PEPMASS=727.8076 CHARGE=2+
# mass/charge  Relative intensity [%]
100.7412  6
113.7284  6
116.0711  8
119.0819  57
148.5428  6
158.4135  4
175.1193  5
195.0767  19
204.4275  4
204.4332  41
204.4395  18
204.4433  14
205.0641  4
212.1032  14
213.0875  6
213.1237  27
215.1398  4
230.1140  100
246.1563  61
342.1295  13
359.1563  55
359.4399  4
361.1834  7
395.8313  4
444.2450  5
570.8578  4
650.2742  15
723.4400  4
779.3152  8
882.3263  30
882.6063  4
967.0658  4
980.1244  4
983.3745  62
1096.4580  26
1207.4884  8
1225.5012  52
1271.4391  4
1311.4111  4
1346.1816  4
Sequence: TQEITCESSDDAR [99%]
Modified residues: none
Error: +1.1 ppm
Intensity explained: 65%
Backbone bonds with an ion: 9 of 12
Precursor neutral mass: 1453.601 Da
Fragment ions:
y1	175.1193
int(TC)	205.0641
b2-H2O	212.1032
b2-NH3	213.0875
int(IT)	215.1398
b2	230.1140
y2	246.1563
b3-NH3	342.1295
b3	359.1563
y3	361.1834
y6	650.2742
y7	779.3152
y8	882.3263
y9	983.3745
y10	1096.4580
y11-H2O	1207.4884
y11	1225.5012

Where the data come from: The protein sample was treated with trypsin for digestion. Tandem mass spectra were obtained on Q Exactive.